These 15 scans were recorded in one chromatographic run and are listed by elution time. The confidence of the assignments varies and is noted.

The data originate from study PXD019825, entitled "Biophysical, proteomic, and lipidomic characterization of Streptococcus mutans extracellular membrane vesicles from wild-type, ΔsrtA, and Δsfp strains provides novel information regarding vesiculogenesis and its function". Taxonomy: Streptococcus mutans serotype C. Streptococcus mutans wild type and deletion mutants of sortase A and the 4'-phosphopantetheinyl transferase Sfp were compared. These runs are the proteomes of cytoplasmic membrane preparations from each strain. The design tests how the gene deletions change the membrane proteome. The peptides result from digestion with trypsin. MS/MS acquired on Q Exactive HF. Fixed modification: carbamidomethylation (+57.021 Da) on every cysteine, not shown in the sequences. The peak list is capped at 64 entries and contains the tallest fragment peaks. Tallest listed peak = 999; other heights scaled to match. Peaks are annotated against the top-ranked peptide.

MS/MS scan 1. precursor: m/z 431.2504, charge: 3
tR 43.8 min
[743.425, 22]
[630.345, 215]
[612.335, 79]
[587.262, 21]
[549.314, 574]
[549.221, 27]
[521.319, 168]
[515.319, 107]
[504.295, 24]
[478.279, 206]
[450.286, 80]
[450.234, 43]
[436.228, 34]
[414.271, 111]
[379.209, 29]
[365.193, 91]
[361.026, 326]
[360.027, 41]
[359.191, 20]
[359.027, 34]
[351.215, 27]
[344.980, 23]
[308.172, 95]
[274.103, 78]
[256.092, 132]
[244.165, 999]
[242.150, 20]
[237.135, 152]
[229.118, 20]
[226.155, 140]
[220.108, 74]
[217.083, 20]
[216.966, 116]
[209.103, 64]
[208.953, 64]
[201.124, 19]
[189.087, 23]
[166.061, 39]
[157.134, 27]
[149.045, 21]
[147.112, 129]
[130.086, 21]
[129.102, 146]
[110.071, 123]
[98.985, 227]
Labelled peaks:
- 147.112: y1
- 244.165: y2
- 414.271: y4
- 515.319: y5
- 630.345: y6
- 743.425: y7
- 237.135: b2
- 308.172: b3
- 365.193: b4
- 478.279: b5
- 549.314: b6
- 129.102: y1-H2O
- 130.086: y1-NH3
- 226.155: y2-H2O
- 612.335: y6-H2O
- 521.319: a6
- 189.087: internal-DT-CO
- 201.124: internal-ID-CO
- 209.103: internal-HA
- 217.083: internal-DT
- 229.118: internal-ID
- 242.150: internal-AGL
- 256.092: internal-DTG-H2O
- 274.103: internal-DTG
- 379.209: internal-HAGL
- 110.071: immonium H
Assignment: VHAGLAIDTGIPK, probability 99%
Molecular formula: C58H98N16O17

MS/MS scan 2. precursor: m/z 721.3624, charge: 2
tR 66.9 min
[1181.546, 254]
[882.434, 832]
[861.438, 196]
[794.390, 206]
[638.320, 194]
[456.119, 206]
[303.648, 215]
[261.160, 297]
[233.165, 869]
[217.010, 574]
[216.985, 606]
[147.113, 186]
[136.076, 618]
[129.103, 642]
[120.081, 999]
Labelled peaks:
- 147.113: y1
- 638.320: y5
- 882.434: y7
- 1181.546: y10
- 261.160: b2
- 129.103: y1-H2O
- 233.165: a2
- 120.081: immonium F
- 136.076: immonium Y
Assignment: LFANNPFYEQAK, probability 90%
Molecular formula: C68H96N16O19

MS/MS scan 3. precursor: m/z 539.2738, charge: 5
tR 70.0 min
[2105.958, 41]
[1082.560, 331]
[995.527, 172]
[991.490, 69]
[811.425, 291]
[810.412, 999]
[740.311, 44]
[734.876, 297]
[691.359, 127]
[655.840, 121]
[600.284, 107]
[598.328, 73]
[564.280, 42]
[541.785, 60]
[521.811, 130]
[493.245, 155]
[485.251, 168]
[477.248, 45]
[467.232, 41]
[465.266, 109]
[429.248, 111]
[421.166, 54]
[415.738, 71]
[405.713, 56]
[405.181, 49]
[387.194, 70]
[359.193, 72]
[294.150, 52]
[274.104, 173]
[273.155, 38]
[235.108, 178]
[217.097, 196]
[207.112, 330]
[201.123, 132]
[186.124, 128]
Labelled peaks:
- 294.150: y2
- 493.245: y4
- 564.280: y5
- 467.232: b4
- 359.193: b6++
- 415.738: b7++
- 465.266: b8++
- 521.811: b9++
- 991.490: b18++
- 405.181: y3-NH3
- 429.248: y4-CH4SO
Assignment: SKNHHLIVLAEGVMHGEEFAAQM(ox)K, probability 90%
Molecular formula: C117H186N34O35S2

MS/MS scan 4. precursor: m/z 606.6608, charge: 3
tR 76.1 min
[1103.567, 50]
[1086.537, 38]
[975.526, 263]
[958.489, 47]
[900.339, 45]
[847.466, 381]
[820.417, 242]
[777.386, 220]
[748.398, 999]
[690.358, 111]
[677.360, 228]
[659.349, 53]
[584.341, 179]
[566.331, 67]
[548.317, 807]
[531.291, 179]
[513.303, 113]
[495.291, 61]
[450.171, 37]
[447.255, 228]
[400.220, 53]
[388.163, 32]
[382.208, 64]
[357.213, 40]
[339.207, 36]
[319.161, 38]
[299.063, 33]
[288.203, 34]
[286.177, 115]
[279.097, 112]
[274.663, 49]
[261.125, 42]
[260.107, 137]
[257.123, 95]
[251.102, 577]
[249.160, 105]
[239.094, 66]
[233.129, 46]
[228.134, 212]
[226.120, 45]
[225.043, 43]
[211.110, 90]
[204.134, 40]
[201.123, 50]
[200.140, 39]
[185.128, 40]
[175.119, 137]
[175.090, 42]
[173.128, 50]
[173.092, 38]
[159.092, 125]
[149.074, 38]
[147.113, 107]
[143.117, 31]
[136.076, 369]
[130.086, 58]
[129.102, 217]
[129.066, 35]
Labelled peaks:
- 175.119: y1
- 288.203: y2
- 548.317: y4
- 274.663: y4++
- 677.360: y5
- 748.398: y6
- 847.466: y7
- 975.526: y8
- 228.134: b2
- 400.220: b4
- 513.303: b5
- 584.341: b6
- 531.291: y4-NH3
- 659.349: y5-H2O
- 211.110: b2-NH3
- 382.208: b4-H2O
- 495.291: b5-H2O
- 566.331: b6-H2O
- 200.140: a2
- 173.092: internal-TA
- 185.128: internal-AI
- 233.129: internal-PY-CO
- 257.123: internal-QQ
- 260.107: internal-MQ
- 261.125: internal-PY
- 286.177: internal-TAI
- 357.213: internal-TAIA
- 388.163: internal-MQQ
- 136.076: immonium Y
Assignment: VQTAIAMQQVAEPYIR, probability 90%
Molecular formula: C80H132N22O24S

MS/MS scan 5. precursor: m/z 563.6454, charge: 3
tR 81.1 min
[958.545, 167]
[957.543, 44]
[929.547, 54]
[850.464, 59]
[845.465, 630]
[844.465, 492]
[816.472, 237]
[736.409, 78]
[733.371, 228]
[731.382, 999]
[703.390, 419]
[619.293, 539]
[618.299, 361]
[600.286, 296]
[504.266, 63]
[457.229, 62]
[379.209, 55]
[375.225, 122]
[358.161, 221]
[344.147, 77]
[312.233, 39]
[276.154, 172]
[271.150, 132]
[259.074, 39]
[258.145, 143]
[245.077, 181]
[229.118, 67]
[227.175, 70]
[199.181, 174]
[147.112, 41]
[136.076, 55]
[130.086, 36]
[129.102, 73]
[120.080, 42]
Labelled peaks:
- 147.112: y1
- 276.154: y2
- 375.225: y3
- 504.266: y4
- 619.293: y5
- 845.465: y7
- 958.545: y8
- 271.150: b2
- 618.299: b5
- 731.382: b6
- 844.465: b7
- 957.543: b8
- 129.102: y1-H2O
- 130.086: y1-NH3
- 258.145: y2-H2O
- 600.286: b5-H2O
- 703.390: a6
- 816.472: a7
- 199.181: internal-LI-CO
- 227.175: internal-LI
- 229.118: internal-LD
- 245.077: internal-DE
- 344.147: internal-DEV
- 358.161: internal-LDE
- 457.229: internal-LDEV
- 136.076: immonium Y
Assignment: RNPYSLILLDEVEK, probability 99%
Molecular formula: C76H125N19O24

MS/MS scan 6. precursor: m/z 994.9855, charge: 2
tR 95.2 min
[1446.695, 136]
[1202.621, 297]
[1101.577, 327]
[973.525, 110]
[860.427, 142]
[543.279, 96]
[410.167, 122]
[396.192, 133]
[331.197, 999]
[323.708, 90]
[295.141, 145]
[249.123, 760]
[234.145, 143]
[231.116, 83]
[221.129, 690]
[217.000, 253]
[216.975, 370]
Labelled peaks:
- 234.145: y2
- 331.197: y3
- 973.525: y9
- 1101.577: y11
- 1202.621: y12
- 1446.695: y14
- 249.123: b2
- 396.192: b3
- 231.116: b2-H2O
- 221.129: a2
- 295.141: internal-FF
- 410.167: internal-FFD
Assignment: TFFFDETGALSNNTLPSK, probability 90%
Molecular formula: C90H133N21O30

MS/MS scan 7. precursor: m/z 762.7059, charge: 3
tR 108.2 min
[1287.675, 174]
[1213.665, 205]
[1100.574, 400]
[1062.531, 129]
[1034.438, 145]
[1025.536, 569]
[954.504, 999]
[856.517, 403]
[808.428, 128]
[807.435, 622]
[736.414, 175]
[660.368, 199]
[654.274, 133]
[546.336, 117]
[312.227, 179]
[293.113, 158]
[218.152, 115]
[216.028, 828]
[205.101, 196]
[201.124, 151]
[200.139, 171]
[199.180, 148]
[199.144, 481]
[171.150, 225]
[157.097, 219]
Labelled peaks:
- 218.152: y2
- 660.368: y6
- 807.435: y7
- 954.504: y8
- 1025.536: y9
- 1034.438: b9
- 200.139: y2-H2O
- 201.124: y2-NH3
- 654.274: b6-NH3
- 293.113: internal-EY
Assignment: NAQDLEYEANLAFFNSQLAK, probability 90%
Molecular formula: C102H152N26O34

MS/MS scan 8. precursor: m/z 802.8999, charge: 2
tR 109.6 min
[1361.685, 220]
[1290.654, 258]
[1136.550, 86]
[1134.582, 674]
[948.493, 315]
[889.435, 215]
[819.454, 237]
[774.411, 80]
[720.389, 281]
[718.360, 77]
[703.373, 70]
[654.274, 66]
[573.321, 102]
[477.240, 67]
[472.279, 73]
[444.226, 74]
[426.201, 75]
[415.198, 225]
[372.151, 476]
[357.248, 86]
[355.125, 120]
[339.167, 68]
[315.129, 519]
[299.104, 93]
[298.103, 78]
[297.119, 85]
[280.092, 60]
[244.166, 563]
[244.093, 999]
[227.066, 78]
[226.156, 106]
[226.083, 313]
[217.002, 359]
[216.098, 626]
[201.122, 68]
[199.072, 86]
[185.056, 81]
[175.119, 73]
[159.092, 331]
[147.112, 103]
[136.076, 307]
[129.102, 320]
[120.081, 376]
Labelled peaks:
- 147.112: y1
- 244.166: y2
- 357.248: y3
- 472.279: y4
- 573.321: y5
- 720.389: y6
- 819.454: y7
- 948.493: y8
- 1134.582: y9
- 1290.654: y11
- 1361.685: y12
- 244.093: b2
- 315.129: b3
- 372.151: b4
- 129.102: y1-H2O
- 226.156: y2-H2O
- 703.373: y6-NH3
- 226.083: b2-H2O
- 227.066: b2-NH3
- 297.119: b3-H2O
- 298.103: b3-NH3
- 355.125: b4-NH3
- 216.098: a2
- 415.198: internal-VWE
- 120.081: immonium F
- 159.092: immonium W
Assignment: NEAGVWEVFTDLPK, probability 99%
Molecular formula: C74H109N17O23

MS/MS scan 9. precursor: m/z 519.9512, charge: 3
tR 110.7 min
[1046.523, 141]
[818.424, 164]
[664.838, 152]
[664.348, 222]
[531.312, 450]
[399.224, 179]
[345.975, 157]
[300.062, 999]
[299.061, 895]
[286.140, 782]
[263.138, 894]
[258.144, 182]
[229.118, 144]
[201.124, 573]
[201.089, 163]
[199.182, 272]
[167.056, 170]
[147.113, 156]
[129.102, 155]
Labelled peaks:
- 147.113: y1
- 531.312: y5
- 818.424: y8
- 286.140: b3
- 399.224: b4
- 129.102: y1-H2O
- 258.144: a3
Assignment: DGIIIDIDTAAEAIK, probability 90%
Molecular formula: C68H116N16O25

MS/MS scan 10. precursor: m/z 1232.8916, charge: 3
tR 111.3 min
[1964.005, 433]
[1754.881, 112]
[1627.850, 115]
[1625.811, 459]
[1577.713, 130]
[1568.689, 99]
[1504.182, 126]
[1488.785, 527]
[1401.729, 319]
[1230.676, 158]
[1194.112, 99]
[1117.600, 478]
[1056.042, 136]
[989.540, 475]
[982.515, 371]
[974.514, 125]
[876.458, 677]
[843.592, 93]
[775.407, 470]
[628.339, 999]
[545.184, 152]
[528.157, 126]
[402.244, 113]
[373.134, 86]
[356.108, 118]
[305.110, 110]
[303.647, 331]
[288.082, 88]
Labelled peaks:
- 402.244: y3
- 628.339: y5
- 775.407: y6
- 876.458: y7
- 989.540: y8
- 1117.600: y9
- 1230.676: y10
- 1401.729: y12
- 1488.785: y13
- 1625.811: y14
- 1964.005: y17
- 982.515: y17++
- 1056.042: y18++
- 288.082: b3
- 545.184: b5
- 528.157: b5-NH3
- 373.134: internal-DQE
Assignment: GDDQEFSEENCFQFPLQHSGNIQLTFPENIR, probability 90%
Molecular formula: C161H234N44O55S

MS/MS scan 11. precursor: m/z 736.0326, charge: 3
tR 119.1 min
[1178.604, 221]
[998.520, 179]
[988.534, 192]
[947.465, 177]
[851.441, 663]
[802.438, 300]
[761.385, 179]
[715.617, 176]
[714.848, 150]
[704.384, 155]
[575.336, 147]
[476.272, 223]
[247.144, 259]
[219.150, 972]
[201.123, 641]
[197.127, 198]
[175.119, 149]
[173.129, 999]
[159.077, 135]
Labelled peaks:
- 476.272: y4
- 575.336: y5
- 704.384: y6
- 851.441: y7
- 998.520: y8
- 247.144: b2
- 219.150: a2
- 173.129: internal-VT-CO
- 201.123: internal-VT
Assignment: FVAGFIGSPAM(ox)NFFEVTVEK, probability 90%
Molecular formula: C104H152N22O29S

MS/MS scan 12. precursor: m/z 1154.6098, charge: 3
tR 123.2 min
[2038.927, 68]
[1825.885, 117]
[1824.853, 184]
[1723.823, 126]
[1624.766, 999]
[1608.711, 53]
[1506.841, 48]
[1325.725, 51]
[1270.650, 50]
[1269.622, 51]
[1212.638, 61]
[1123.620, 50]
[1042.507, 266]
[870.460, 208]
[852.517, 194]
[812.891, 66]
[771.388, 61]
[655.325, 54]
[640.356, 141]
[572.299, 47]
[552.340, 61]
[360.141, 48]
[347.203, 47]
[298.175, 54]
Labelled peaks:
- 347.203: y3
- 640.356: y6
- 771.388: y7
- 870.460: y8
- 1042.507: y10
- 1269.622: y12
- 1624.766: y15
- 812.891: y15++
- 1723.823: y16
- 852.517: b8
- 1506.841: b14-H2O
- 298.175: internal-TVP
- 360.141: internal-PMM
- 552.340: internal-PVILE
Assignment: TAKPVILEPMMLVTITVPEENLGDVMGHVTAR, probability 90%
Molecular formula: C152H257N39O46S3

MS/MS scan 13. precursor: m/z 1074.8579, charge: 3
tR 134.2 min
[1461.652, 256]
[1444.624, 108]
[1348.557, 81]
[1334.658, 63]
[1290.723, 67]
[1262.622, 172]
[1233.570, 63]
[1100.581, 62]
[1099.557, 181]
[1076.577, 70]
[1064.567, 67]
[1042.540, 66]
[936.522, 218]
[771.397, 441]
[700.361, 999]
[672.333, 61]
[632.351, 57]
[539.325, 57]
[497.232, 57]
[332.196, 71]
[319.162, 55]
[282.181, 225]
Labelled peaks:
- 319.162: y3
- 700.361: y7
- 771.397: y8
- 1042.540: y11
- 1099.557: y12
- 1262.622: y13
- 1348.557: b13
- 1461.652: b14
- 1444.624: b14-NH3
- 282.181: internal-IPA
- 332.196: internal-AIF
- 497.232: internal-PGNLD
Assignment: NMPGSVIAM(ox)ANMDIPAIFAYGGTIAPGNLDGK, probability 35% or NM(ox)PGSVIAMANMDIPAIFAYGGTIAPGNLDGK, probability 25% or NMPGSVIAMANM(ox)DIPAIFAYGGTIAPGNLDGK, probability 25%
Too few site-determining ions to place the modification firmly.

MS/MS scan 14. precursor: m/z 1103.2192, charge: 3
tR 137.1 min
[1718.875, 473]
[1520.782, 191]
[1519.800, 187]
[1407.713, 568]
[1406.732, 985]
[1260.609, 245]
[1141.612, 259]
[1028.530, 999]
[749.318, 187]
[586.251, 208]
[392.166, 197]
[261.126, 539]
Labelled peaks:
- 1406.732: y12
- 1519.800: y13
- 261.126: b2
- 392.166: b3
- 749.318: b6
- 586.251: internal-PEMLD
Assignment: IM(ox)MIDEPEMLDAAIAQLPASLYEHYTVVK, probability 60%

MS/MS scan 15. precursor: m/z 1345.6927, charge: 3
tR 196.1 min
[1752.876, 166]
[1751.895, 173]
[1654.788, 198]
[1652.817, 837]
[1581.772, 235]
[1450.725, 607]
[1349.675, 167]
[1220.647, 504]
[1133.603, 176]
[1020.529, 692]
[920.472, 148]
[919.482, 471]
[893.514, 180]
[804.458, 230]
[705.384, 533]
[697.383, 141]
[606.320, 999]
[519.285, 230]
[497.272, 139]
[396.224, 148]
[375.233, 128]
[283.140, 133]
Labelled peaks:
- 375.233: y3
- 519.285: y5
- 606.320: y6
- 705.384: y7
- 804.458: y8
- 919.482: y9
- 1020.529: y10
- 1133.603: y11
- 1220.647: y12
- 1349.675: y13
- 1450.725: y14
- 1581.772: y15
- 1652.817: y16
- 1751.895: y17
- 497.272: b5
- 893.514: b9-H2O
- 283.140: internal-PQG
- 396.224: internal-IPQG
Assignment: TIPQGLTSLLAFNAANSLEDNLVAMTESLTDVVSGSVTR, probability 90%
Molecular formula: C173H288N46O62S